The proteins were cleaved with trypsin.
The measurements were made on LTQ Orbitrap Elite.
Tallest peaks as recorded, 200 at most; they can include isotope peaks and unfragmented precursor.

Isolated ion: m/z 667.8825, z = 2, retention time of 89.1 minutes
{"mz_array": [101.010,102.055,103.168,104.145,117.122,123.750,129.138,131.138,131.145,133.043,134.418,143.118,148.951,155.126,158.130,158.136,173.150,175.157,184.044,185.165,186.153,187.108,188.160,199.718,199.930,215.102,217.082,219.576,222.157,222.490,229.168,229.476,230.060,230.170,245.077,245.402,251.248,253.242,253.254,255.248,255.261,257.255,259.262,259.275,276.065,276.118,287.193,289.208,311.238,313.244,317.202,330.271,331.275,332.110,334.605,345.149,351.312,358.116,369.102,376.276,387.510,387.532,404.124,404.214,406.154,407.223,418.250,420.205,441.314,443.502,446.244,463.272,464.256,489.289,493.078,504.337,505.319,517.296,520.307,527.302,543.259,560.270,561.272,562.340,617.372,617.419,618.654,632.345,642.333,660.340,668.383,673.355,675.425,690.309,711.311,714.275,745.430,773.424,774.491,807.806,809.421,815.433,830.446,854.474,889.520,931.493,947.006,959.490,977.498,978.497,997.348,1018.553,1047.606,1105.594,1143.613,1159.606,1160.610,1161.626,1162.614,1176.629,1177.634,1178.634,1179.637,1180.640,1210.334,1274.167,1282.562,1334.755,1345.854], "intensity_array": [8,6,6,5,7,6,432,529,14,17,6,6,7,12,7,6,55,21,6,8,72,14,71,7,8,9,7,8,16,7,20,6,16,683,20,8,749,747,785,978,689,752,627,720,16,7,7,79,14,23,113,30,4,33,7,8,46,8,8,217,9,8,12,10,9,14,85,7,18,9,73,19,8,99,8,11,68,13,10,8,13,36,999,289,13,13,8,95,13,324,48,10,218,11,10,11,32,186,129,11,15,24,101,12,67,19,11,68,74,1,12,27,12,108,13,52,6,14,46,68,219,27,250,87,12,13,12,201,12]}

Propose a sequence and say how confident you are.
(tmt)-SEDVLGEK(tmt)
Chance of being right: 99%

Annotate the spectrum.
102.055 immonium E, 129.138 reporter ion, 131.138 reporter ion, 131.145 reporter ion, 230.170 intact tag, 289.208 a1, 317.202 b1, 376.276 y1, 418.250 a2, 446.244 b2, 505.319 y2, 543.259 b3-H2O, 561.272 b3, 562.340 y3, 632.345 a4, 642.333 b4-H2O, 660.340 b4, 675.425 y4, 745.430 a5, 773.424 b5, 774.491 y5, 830.446 b6, 889.520 y6, 931.493 a7, 959.490 b7, 1018.553 y7, 1334.755 prec

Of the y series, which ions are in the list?
y1, y2, y3, y4, y5, y6 and y7.

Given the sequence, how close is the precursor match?
The expected m/z is 667.8820, making the error +0.7 ppm.

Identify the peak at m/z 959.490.
At m/z 959.490 the ion is b7, which denotes the first 7 residues (SEDVLGE), charge 1+.

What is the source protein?
MICOS complex subunit MIC10 (MGAL_10B090154, A0A8B6F700), residues 25 to 32 (shared; other genes: 1).